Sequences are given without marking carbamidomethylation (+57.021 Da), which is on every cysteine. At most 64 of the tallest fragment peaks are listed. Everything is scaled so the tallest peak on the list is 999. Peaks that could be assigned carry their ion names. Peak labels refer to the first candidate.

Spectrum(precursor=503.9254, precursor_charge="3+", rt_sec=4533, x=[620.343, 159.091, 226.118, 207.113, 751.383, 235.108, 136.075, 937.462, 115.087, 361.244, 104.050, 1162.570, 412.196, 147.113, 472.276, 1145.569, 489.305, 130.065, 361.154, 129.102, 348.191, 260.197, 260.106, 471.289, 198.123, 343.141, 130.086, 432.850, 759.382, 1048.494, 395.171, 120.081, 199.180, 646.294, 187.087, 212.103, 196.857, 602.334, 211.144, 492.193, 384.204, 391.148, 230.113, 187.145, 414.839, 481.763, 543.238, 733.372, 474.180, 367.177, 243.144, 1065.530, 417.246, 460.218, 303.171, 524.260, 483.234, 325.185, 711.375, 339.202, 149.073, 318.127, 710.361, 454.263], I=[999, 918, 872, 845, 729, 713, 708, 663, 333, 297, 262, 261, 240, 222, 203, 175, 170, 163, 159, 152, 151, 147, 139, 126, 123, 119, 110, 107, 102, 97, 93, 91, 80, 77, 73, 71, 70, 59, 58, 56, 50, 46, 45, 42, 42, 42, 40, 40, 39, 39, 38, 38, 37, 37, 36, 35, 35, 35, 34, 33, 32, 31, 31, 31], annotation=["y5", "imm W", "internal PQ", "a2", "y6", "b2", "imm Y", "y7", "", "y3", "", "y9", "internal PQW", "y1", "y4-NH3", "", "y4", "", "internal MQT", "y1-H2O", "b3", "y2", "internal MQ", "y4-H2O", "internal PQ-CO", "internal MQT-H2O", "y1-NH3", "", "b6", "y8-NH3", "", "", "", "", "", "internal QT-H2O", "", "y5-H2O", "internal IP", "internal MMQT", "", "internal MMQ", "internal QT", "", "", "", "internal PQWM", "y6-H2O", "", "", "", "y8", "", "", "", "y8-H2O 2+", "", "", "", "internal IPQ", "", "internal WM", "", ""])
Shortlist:
#1 AYIPQWMMQTLK (99%)
PTMs: none | Precursor error: +1.6 ppm | Intensity explained: 82% | Bond coverage: 10 of 11

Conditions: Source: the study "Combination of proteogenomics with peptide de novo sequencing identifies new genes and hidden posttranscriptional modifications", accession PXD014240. Taxonomy: Sordaria macrospora. Recorded for this sample: strain: R19027 (wild type); genotype: wild type; genome: PRJNA391581; material: mycelium; time: 7 days; medium: BMM liquid medium; method: trypsin digestion, pH 8. Peptides were generated by digestion with trypsin.